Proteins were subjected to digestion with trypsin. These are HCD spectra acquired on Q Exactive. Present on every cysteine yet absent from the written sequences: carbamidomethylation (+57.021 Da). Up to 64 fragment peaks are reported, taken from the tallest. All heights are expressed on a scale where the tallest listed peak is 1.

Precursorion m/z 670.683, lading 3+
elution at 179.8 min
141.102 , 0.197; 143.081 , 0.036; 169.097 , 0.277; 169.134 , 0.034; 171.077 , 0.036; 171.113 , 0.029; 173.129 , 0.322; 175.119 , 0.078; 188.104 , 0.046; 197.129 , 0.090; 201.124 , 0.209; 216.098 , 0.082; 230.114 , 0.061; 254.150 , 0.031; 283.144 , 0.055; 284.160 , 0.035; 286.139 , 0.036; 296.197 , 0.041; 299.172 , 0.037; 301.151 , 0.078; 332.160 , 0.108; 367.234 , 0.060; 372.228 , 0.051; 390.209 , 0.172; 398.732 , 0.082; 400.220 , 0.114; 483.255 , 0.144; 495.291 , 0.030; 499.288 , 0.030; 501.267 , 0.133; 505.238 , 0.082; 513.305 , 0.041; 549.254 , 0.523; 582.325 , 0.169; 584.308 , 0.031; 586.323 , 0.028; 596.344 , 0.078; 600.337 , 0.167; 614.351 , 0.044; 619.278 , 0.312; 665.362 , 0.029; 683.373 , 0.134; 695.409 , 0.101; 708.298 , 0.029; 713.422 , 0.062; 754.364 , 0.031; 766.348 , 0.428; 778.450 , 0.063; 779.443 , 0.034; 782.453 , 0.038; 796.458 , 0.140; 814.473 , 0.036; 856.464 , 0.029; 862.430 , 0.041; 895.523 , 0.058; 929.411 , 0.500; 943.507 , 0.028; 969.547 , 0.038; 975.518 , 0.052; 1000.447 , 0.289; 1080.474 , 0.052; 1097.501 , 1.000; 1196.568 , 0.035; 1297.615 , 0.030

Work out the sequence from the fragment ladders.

The precursor, m/z 670.683 with charge state 3+, has neutral mass 2009.027 Da.

y-ion series, C-terminus onward, starting at 19.018 (water plus a proton):
y1 175.119: +156.101 = R
y3 390.209: +215.090 = a gap that could be N + T, or Q + S
y4 505.238: +115.029 = D
y5 619.278: +114.040 = N
y6 766.348: +147.070 = F
y7 929.411: +163.063 = Y
y8 1000.447: +71.036 = A
y9 1097.501: +97.054 = P
y10 1196.568: +99.067 = V
y11 1297.615: +101.047 = T
Spacing between the final y ion and MH+: 712.42 = unidentified residues

The b series goes from the N-terminus, and its starting value is a proton (1.007):
b2 201.124: +200.117 = a gap that could be L/I + S, or T + V
b? 501.267: +300.143 = unidentified residues
b? 600.337: +99.070 = V
b? 713.422: +113.085 = L/I
b? 814.473: +101.051 = T

The steps fix <gap 200.117><gap 300.143>VLTVPAYFND<gap 215.090>R, where a mass stands for residues that they leave open. L is written for L/I.

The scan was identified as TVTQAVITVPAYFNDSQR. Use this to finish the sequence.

TV accounts for the 200.117 gap (calc. 200.116).
TQA accounts for the 300.143 gap (calc. 300.143).
SQ accounts for the 215.090 gap (calc. 215.091).
Peptide mass: 2009.022 Da (calculated).

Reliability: 99%
Labelled peaks: internal PA-CO 141.102, internal PA 169.097, internal VP-CO 169.134, internal AV 171.113, a2 173.129, y1 175.119, internal SQ-CO 188.104, internal VP 197.129, b2 201.124, internal SQ 216.098, internal TQ 230.114, b3-H2O 284.160, internal QAV 299.172, internal TQA 301.151, internal PAY 332.160, y3 390.209, internal VTQA 400.220, b5-H2O 483.255, b5 501.267, y4 505.238, y9^2 549.254, b6-H2O 582.325, b6 600.337, y5 619.278, b7-H2O 695.409, internal PAYFND 708.298, b7 713.422, y6 766.348, b8-H2O 796.458, b8 814.473, b9-H2O 895.523, y7 929.411, y8 1000.447, y9-NH3 1080.474, y9 1097.501, y10 1196.568, y11 1297.615